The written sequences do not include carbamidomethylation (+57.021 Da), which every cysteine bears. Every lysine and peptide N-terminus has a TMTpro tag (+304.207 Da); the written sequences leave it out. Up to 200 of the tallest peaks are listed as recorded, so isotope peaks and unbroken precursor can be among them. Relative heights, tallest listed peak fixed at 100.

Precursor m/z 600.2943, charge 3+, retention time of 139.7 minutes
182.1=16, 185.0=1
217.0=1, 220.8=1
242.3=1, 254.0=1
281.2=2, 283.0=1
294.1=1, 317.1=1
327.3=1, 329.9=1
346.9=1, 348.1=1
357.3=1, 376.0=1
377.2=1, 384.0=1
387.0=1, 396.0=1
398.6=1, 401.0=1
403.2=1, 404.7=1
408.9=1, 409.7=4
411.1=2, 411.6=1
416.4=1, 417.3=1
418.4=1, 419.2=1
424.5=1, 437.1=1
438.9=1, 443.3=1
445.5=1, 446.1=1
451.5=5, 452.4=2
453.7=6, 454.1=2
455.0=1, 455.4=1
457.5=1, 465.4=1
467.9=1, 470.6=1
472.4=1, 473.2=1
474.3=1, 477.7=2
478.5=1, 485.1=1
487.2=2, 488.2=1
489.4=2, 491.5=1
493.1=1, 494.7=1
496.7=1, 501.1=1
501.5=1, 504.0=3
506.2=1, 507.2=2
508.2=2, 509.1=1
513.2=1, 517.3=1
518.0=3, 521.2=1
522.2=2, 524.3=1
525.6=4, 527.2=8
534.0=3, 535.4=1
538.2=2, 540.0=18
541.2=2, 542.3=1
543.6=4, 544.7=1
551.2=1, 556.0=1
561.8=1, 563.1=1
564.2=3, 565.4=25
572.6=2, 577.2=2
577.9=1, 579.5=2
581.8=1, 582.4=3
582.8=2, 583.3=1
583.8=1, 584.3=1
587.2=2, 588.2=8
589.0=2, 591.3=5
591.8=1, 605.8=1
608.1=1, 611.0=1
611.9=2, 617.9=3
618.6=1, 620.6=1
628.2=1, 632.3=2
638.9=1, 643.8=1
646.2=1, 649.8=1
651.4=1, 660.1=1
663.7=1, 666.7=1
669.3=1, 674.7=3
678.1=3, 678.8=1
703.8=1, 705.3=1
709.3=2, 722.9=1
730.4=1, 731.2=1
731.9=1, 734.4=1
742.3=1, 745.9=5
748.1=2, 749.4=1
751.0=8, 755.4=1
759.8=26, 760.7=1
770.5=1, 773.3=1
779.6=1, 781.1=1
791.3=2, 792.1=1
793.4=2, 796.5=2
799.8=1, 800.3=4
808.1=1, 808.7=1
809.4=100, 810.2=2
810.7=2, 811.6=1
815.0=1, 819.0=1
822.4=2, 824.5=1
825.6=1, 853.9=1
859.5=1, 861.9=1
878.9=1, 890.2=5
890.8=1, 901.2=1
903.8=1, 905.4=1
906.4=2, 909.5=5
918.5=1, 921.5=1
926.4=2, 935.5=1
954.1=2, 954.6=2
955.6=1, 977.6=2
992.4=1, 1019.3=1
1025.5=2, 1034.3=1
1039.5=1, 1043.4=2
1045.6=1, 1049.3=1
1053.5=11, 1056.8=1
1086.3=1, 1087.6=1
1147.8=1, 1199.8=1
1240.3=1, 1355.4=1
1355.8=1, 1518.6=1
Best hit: FIPCSPFSDYVY, high
Mods: only the fixed ones; Intensity explained: 43%; Protein's organism: Mus musculus; Measured neutral mass: 1797.861 Da
Matched peaks: 182.1 is y1, 504.0 is b6(2+), 565.4 is b2, 577.2 is b7(2+), 751.0 is b10-H2O(2+), 759.8 is b10(2+), 800.3 is b11-H2O(2+), 809.4 is b11(2+), 822.4 is b4, 890.2 is y7, 909.5 is b5

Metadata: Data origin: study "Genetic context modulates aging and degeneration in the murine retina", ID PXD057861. The sample analysed here came from Mus musculus. Experimental condition: material: retina; mixed conditions: nine mouse strains at 4, 12 and 18 months, both sexes, plus pooled carrier channel. Proteolysis was carried out with trypsin. Instrument: Orbitrap Eclipse; fragmentation: CID. Expect fragment mass errors of up to 0.5 m/z.